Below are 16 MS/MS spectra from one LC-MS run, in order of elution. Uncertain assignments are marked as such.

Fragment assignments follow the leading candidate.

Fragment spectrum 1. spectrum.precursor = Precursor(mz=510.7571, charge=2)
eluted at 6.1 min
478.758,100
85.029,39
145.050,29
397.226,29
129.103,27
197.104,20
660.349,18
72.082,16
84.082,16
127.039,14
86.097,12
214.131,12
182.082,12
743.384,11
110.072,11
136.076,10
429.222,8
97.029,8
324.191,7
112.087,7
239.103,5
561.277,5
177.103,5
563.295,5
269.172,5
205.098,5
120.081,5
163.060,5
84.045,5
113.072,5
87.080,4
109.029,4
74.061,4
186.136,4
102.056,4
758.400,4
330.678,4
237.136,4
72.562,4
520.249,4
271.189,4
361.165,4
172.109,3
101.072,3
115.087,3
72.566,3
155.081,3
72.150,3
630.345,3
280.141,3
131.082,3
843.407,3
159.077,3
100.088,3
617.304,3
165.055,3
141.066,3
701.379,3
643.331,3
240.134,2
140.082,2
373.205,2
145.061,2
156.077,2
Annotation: [(182.082, "y1"), (239.103, "y2"), (563.295, "y5"), (660.349, "y6"), (330.678, "y6(2+)"), (214.131, "b2"), (361.165, "b3"), (743.384, "y7-CH4SO"), (197.104, "b2-NH3"), (186.136, "a2"), (478.758, "precursor-CH4SO(2+)"), (112.087, "imm R-NH3"), (136.076, "imm Y")]
First choice: GRM(ox)PPRAGY - leaning

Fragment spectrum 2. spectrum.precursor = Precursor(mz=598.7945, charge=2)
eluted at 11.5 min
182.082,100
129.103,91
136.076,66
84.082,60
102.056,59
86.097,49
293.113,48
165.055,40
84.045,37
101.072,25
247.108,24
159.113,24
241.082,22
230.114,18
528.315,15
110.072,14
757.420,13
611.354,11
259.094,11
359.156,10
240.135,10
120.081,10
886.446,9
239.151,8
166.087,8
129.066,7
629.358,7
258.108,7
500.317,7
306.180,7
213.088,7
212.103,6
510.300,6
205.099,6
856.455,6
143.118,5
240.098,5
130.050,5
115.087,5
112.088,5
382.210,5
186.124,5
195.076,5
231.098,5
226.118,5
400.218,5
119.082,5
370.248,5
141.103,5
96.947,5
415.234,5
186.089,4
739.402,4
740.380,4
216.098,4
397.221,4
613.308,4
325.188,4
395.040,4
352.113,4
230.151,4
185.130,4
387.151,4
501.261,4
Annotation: [(182.082, "y1"), (415.234, "b4"), (528.315, "b5"), (629.358, "b6"), (757.420, "b7"), (886.446, "b8"), (293.113, "y2-H2O"), (239.151, "b2-H2O"), (240.135, "b2-NH3"), (397.221, "b4-H2O"), (510.300, "b5-H2O"), (611.354, "b6-H2O"), (306.180, "b6-H2O(2+)"), (739.402, "b7-H2O"), (740.380, "b7-NH3"), (500.317, "a5"), (359.156, "internal TQE"), (387.151, "internal QEE"), (400.218, "internal QGTI"), (84.045, "imm E-H2O"), (84.082, "imm K-NH3"), (86.097, "imm L/I"), (101.072, "imm Q"), (102.056, "imm E"), (136.076, "imm Y")]
First choice: KQGTITQEEY - confident
Formula: C51H81N13O20; Precursor error: +2.0 ppm

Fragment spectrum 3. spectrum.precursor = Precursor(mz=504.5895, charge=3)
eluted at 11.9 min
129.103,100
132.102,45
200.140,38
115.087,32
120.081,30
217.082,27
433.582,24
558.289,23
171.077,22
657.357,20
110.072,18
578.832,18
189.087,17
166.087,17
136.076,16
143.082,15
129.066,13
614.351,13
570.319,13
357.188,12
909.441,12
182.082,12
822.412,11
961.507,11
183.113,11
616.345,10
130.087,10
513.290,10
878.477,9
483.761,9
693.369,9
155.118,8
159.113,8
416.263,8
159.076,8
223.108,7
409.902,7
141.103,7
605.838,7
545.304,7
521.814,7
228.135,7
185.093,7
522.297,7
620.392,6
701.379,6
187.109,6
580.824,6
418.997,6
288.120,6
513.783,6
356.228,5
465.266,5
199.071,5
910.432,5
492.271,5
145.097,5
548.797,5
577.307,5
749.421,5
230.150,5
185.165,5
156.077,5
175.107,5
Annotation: [(166.087, "y1"), (620.392, "y5"), (878.477, "y7"), (577.307, "y9(2+)"), (217.082, "b2"), (288.120, "b3"), (961.507, "y8-CH4SO"), (545.304, "y9-CH4SO(2+)"), (199.071, "b2-H2O"), (189.087, "a2"), (120.081, "imm F")]
First choice: TDAAKM(ox)EEGRKLF - confident
Formula: C64H106N18O22S; Precursor error: +1.1 ppm

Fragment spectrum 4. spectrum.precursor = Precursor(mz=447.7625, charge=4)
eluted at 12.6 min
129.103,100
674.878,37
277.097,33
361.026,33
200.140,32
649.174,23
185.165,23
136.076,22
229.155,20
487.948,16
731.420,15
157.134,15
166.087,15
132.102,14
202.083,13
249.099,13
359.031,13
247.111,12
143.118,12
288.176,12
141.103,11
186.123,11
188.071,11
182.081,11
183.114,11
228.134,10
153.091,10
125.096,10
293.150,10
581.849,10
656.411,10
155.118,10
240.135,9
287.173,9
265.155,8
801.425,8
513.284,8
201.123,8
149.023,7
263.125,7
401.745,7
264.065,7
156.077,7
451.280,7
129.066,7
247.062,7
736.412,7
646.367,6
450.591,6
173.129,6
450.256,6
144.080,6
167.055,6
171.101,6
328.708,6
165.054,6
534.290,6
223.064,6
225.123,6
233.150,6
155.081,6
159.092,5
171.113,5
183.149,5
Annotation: -
First choice: unidentified

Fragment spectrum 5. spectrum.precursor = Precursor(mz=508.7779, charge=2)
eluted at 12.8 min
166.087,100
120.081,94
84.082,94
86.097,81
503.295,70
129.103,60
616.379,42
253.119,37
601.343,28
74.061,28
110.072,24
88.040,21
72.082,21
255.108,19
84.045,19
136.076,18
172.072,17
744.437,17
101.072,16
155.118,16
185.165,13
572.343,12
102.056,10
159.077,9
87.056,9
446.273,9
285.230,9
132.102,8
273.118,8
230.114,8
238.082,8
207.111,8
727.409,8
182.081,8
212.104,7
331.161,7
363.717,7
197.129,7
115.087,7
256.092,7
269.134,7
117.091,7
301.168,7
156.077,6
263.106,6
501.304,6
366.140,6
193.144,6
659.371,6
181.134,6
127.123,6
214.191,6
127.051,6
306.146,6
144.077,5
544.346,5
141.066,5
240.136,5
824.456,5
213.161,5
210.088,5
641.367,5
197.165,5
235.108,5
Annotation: [(132.102, "y1"), (446.273, "y4"), (503.295, "y5"), (616.379, "y6"), (744.437, "y7"), (172.072, "b2"), (273.118, "b3"), (727.409, "y7-NH3"), (363.717, "y7-H2O(2+)"), (255.108, "b3-H2O"), (256.092, "b3-NH3"), (87.056, "a1"), (144.077, "a2"), (74.061, "imm T"), (84.045, "imm Q-NH3"), (86.097, "imm L/I"), (101.072, "imm Q")]
First choice: NGTQLGGRTL - confident
Formula: C41H73N15O15; Precursor error: +0.2 ppm

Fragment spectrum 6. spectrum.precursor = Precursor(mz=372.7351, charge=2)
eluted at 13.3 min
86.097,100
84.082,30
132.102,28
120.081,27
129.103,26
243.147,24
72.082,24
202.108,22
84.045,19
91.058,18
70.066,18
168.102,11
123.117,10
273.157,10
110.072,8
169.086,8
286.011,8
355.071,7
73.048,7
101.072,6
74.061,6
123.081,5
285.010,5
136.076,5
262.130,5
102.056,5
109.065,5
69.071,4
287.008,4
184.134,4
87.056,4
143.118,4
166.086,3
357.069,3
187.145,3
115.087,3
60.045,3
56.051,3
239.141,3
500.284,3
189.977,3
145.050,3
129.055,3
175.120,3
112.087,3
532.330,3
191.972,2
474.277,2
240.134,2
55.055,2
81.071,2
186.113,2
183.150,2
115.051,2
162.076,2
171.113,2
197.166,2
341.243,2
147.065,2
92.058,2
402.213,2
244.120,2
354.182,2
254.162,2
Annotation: -
First choice: not identified

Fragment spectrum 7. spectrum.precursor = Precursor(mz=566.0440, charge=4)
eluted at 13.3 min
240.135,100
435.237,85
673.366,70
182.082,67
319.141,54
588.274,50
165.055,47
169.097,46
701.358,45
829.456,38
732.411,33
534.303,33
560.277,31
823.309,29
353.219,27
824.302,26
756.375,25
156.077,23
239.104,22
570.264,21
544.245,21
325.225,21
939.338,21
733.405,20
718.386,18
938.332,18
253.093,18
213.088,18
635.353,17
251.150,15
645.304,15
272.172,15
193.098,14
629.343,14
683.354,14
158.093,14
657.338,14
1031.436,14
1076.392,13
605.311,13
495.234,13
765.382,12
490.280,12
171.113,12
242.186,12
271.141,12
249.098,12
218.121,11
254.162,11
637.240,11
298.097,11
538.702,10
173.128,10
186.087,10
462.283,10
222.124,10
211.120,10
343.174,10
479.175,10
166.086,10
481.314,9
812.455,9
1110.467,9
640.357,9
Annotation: [(182.082, "y1"), (435.237, "y3"), (218.121, "y3(2+)"), (534.303, "y4"), (635.353, "y5"), (732.411, "y6"), (765.382, "b13(2+)"), (240.135, "b2-H2O"), (353.219, "b3-H2O"), (481.314, "b4-H2O"), (756.375, "b13-H2O(2+)")]
First choice: EKLKQEEQSRSADPTVPRY - fairly confident
Formula: C96H157N29O34; Precursor error: +0.9 ppm

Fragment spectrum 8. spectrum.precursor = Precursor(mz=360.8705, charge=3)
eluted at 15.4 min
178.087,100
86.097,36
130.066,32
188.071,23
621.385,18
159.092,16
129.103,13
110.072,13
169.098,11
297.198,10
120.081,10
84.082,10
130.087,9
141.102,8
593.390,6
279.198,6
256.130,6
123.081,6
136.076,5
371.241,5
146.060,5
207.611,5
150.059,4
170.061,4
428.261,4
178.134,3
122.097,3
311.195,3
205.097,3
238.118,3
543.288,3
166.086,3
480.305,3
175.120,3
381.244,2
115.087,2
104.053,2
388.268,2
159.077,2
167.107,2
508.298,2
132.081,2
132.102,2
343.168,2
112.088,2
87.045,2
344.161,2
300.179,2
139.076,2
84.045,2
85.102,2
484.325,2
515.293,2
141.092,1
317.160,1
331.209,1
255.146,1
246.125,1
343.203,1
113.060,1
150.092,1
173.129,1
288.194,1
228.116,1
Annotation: [(205.097, "y1"), (371.241, "b3"), (484.325, "b4"), (621.385, "b5"), (311.195, "b5(2+)"), (593.390, "a5"), (238.118, "internal PAS-H2O"), (256.130, "internal PAS"), (508.298, "internal TRLH"), (86.097, "imm L/I"), (110.072, "imm H"), (112.088, "imm R-NH3"), (159.092, "imm W")]
First choice: LTRLHPASW - leaning

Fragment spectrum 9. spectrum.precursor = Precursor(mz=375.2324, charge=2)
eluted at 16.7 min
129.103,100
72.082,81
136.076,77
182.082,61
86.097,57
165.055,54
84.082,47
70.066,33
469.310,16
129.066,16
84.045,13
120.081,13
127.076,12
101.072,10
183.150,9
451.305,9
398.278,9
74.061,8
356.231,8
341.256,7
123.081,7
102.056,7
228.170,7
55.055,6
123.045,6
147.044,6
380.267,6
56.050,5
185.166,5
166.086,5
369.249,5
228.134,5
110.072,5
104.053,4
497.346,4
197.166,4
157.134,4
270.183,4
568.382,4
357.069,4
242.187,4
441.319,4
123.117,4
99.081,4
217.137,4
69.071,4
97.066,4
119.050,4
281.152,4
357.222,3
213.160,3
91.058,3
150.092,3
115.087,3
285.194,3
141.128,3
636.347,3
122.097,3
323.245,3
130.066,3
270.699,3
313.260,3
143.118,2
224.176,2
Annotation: [(182.082, "y1"), (281.152, "y2"), (129.066, "b2"), (228.134, "b3"), (356.231, "b4"), (469.310, "b5"), (568.382, "b6"), (451.305, "b5-H2O"), (101.072, "a2"), (441.319, "a5"), (185.166, "internal LV-CO"), (213.160, "internal LV"), (228.170, "internal VK"), (242.187, "internal KL"), (285.194, "internal GVK"), (341.256, "internal VKL"), (398.278, "internal GVKL"), (72.082, "imm V"), (84.082, "imm K-NH3"), (86.097, "imm L/I"), (136.076, "imm Y")]
First choice: AGVKLVY - leaning

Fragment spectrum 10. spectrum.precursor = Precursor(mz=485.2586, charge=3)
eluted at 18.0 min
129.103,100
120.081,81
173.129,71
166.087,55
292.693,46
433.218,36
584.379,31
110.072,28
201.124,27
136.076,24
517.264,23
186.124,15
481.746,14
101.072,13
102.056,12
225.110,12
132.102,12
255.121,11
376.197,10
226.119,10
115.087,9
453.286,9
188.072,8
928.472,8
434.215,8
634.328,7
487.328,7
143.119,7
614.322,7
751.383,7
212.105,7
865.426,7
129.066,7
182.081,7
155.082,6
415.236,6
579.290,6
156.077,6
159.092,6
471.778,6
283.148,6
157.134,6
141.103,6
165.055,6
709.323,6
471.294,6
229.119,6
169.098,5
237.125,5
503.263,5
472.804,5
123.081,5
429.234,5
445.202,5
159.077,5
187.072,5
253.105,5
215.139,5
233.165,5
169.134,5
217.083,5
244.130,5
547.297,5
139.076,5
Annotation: [(166.087, "y1"), (237.125, "y2"), (614.322, "b6"), (751.383, "b7"), (376.197, "b7(2+)"), (865.426, "b8"), (433.218, "b8(2+)"), (481.746, "b9(2+)"), (517.264, "b10(2+)"), (102.056, "imm E"), (110.072, "imm H"), (120.081, "imm F")]
First choice: SREVAAHNPALAAF - confident
Formula: C64H100N20O19; Precursor error: +4.5 ppm

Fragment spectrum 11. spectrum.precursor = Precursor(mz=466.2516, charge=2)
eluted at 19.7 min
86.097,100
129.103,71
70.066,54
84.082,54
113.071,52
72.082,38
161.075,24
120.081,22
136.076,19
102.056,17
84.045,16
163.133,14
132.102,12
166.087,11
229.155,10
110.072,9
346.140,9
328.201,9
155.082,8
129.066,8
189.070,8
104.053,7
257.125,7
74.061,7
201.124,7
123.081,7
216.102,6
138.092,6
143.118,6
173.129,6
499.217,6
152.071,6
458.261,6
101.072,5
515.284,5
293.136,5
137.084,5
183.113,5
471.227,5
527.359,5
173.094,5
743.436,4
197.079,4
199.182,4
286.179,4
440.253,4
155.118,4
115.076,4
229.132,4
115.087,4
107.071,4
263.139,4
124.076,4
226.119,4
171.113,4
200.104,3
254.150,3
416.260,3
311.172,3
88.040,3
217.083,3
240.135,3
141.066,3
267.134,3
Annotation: [(132.102, "y1"), (229.155, "y2"), (286.179, "y3"), (527.359, "y5"), (743.436, "y7"), (189.070, "b2"), (161.075, "a2"), (458.261, "internal SEKL"), (70.066, "imm P"), (84.045, "imm E-H2O"), (84.082, "imm K-NH3"), (86.097, "imm L/I"), (102.056, "imm E"), (104.053, "imm M")]
First choice: GMSEKLGPL - doubtful

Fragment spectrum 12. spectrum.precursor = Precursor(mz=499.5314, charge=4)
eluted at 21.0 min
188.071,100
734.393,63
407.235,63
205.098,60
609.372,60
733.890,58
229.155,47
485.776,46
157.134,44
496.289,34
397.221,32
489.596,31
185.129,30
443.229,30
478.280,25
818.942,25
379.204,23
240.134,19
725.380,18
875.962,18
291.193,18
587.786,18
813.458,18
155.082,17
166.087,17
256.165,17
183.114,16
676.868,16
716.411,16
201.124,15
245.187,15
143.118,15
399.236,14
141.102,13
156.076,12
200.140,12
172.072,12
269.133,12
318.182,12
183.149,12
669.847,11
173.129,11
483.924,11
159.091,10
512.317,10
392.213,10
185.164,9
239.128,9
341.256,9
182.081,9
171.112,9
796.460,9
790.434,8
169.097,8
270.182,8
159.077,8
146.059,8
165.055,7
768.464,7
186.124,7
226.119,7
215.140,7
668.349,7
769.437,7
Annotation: [(245.187, "y2"), (186.124, "b2"), (676.868, "b13(2+)"), (733.890, "b14(2+)"), (489.596, "b14(3+)"), (790.434, "b15(2+)"), (818.942, "b16(2+)"), (875.962, "b17(2+)"), (169.097, "b2-NH3"), (668.349, "b13-NH3(2+)"), (725.380, "b14-NH3(2+)"), (734.393, "b14(2+) isotope")]
First choice: KGEGGKKRGPELDNIGNLL - fairly confident
Formula: C85H147N27O28; Precursor error: +2.8 ppm

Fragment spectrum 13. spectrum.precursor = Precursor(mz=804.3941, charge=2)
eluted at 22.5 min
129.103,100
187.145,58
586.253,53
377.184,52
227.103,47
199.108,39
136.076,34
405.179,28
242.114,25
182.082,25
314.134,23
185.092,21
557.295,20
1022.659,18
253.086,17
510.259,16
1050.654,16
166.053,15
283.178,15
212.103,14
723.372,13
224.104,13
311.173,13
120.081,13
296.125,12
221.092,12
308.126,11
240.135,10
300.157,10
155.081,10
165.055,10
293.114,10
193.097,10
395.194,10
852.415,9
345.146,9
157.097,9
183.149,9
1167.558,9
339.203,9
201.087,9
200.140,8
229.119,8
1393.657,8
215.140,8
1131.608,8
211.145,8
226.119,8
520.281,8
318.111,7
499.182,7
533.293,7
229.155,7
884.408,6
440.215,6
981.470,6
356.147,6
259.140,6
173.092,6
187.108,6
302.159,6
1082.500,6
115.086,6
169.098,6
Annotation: [(182.082, "y1"), (510.259, "y4"), (723.372, "y7"), (852.415, "y8"), (1167.558, "y11"), (1393.657, "y13"), (215.140, "b2"), (293.114, "y2-H2O"), (187.145, "a2"), (136.076, "imm Y")]
First choice: TLPESVEEGGVKAEY - confident
Formula: C70H110N16O27; Precursor error: +0.6 ppm

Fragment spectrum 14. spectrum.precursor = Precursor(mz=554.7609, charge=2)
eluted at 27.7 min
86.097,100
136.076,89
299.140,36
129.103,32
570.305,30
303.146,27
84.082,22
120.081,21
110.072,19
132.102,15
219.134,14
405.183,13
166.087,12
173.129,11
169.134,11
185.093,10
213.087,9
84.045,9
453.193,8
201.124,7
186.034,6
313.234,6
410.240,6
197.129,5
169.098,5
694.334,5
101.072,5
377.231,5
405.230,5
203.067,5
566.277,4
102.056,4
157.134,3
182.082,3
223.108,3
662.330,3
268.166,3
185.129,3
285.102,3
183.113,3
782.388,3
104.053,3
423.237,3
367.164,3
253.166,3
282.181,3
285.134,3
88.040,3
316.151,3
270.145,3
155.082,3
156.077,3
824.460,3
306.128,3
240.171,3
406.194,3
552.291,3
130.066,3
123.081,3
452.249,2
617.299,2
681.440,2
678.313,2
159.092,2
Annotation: [(166.087, "y1"), (303.146, "y2"), (570.305, "y5"), (782.388, "y7"), (285.134, "y2-H2O"), (299.140, "a2"), (155.082, "internal PG"), (185.093, "internal PD-CO"), (213.087, "internal PD"), (268.166, "internal PGI"), (367.164, "internal PDPG"), (617.299, "internal PDPGIH"), (86.097, "imm L/I"), (88.040, "imm D"), (110.072, "imm H"), (120.081, "imm F"), (136.076, "imm Y")]
First choice: YYPDPGIHF - tentative

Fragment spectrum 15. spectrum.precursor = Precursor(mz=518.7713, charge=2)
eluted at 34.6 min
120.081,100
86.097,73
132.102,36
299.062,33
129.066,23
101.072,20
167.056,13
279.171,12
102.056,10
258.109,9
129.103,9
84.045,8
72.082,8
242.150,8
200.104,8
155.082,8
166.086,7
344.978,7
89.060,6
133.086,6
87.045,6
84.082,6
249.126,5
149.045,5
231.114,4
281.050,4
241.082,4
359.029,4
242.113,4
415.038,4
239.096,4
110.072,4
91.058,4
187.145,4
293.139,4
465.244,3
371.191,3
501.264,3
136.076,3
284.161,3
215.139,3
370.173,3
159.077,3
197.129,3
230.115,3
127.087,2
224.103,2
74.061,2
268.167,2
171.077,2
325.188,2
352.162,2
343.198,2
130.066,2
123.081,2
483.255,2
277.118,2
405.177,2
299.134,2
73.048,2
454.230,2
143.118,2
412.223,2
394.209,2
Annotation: [(132.102, "y1"), (279.171, "y2"), (129.066, "b2"), (200.104, "b3"), (501.264, "b6"), (370.173, "b5-H2O"), (483.255, "b6-H2O"), (101.072, "a2"), (159.077, "internal AS"), (187.145, "internal TL-CO"), (197.129, "internal TL-H2O"), (215.139, "internal TL"), (230.115, "internal AAS"), (242.150, "internal LQ"), (249.126, "internal EF-CO"), (258.109, "internal QE"), (277.118, "internal EF"), (325.188, "internal TLQ-H2O"), (343.198, "internal TLQ"), (371.191, "internal LQE"), (405.177, "internal QEF"), (74.061, "imm T"), (84.045, "imm E-H2O"), (86.097, "imm L/I"), (102.056, "imm E"), (120.081, "imm F")]
First choice: GAASTLQEFL - tentative

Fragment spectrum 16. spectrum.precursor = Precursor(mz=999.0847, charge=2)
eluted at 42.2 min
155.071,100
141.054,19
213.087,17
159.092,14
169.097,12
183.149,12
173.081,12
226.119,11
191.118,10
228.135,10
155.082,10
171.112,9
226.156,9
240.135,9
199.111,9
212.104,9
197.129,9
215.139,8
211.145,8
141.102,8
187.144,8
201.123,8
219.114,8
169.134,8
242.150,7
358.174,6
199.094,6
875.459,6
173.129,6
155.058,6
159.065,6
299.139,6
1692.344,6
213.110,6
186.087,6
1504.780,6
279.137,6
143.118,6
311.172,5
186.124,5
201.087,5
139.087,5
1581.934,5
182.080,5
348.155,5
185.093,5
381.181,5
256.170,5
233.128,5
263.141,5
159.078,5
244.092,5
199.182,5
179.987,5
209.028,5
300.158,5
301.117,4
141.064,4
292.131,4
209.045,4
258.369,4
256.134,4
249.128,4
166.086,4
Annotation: -
First choice: no reliable match

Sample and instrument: organism=Nitrospira moscoviensis. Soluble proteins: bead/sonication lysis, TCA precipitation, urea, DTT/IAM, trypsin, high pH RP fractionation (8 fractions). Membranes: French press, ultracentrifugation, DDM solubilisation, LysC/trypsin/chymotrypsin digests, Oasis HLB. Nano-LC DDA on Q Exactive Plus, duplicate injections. Experimental condition: strain: M-1; genome: NZ_CP011801.1; material: cells; medium: NOB mineral salts medium with nitrite; setting: membrane bioreactor, steady state; extract: membrane protein fraction (DDM solubilised). Enzyme used for proteolysis: chymotrypsin.